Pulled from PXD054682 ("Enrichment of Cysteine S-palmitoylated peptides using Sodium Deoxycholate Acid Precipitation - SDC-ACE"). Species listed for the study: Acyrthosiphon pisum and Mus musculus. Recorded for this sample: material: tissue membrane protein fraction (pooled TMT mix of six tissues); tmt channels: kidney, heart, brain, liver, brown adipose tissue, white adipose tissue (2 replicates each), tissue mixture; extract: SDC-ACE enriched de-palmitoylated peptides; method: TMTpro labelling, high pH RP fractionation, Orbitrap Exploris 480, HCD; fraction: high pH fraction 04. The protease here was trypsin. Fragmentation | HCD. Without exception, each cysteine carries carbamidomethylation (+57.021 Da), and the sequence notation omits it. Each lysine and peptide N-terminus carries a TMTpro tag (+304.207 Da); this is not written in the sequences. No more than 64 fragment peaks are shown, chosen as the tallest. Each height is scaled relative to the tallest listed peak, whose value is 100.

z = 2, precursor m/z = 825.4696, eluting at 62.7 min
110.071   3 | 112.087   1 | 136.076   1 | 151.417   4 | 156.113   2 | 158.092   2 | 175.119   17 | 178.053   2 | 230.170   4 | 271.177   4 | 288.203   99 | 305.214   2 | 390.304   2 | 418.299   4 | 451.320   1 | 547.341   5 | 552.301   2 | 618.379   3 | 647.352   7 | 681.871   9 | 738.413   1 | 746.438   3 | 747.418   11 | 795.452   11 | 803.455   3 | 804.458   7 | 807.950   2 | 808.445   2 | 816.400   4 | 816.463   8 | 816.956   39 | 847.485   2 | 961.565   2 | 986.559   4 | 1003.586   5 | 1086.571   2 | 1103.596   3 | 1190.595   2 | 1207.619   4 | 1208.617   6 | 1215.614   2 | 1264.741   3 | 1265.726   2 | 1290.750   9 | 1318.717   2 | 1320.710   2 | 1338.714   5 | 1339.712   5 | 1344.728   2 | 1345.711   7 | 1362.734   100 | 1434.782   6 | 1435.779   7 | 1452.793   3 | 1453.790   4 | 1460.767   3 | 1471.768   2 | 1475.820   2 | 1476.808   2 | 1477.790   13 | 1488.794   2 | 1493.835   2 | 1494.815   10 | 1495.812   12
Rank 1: LEAQTRPFDIR
Match confidence: high
Could also be: none
Mass error: +1.5 ppm; Intensity explained: 68%; From protein: Myosin-6 (Myh6, Q02566); Order taken from the database: P7-D9
Annotated peaks: 175.12 is y1 | 288.20 is y2 | 647.35 is y5 | 803.46 is y6 | 1103.60 is y9 | 552.30 is y9 2+ | 418.30 is b1 | 547.34 is b2 | 618.38 is b3 | 746.44 is b4 | 847.49 is b5 | 1003.59 is b6 | 1362.73 is b9 | 681.87 is b9 2+ | 1475.82 is b10 | 738.41 is b10 2+ | 158.09 is y1-NH3 | 271.18 is y2-NH3 | 1086.57 is y9-NH3 | 1215.61 is y10-NH3 | 986.56 is b6-NH3 | 1344.73 is b9-H2O | 1345.71 is b9-NH3 | 390.30 is a1 | 816.46 is p-H2O 2+ | 816.96 is p-NH3 2+ | 112.09 is immonium R-NH3 | 305.21 is tag ion